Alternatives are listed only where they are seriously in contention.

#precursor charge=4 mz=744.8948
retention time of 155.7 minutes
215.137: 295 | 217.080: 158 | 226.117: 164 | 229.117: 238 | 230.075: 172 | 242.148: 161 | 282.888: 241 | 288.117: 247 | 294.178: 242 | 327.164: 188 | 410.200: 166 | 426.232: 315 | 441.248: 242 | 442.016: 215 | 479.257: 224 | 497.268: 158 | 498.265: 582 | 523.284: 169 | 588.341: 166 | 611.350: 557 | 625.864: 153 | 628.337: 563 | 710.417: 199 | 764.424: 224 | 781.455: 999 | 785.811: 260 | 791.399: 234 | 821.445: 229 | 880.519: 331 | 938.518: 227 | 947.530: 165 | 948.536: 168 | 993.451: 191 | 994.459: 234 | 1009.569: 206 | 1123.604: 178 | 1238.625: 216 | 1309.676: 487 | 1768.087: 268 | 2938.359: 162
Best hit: TGPAVATLAGVSEAESLIADNEVAVIGFFK [99%]
Protein's organism: Sparus aurata
Peak labels: y(2) at 294.18; y(3) at 441.25; y(4) at 498.27; y(5) at 611.35; y(6) at 710.42; y(7) at 781.46; y(8) at 880.52; y(9) at 1009.57; y(10) at 1123.60; y(11) at 1238.63; y(12) at 1309.68; b(4) at 327.16; b(5) at 426.23; b(6) at 497.27; b(11) at 938.52; b(6)-H2O at 479.26; b(9)-H2O at 764.42; b(10)-H2O at 821.45; int(TL) at 215.14; int(SE) at 217.08; int(GPA) at 226.12; int(EV) at 229.12; int(DN) at 230.08; int(AVA) at 242.15; int(SEA) at 288.12

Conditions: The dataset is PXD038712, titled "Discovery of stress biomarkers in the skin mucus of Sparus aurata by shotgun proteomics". The sample was sourced from Sparus aurata. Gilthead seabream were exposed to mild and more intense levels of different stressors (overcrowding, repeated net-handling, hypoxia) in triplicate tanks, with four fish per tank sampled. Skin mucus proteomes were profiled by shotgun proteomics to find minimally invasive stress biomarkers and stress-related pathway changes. Sample conditions: material: skin mucus; treatment: repeated net-handling. The peptides result from digestion with trypsin. Spectra from Q Exactive.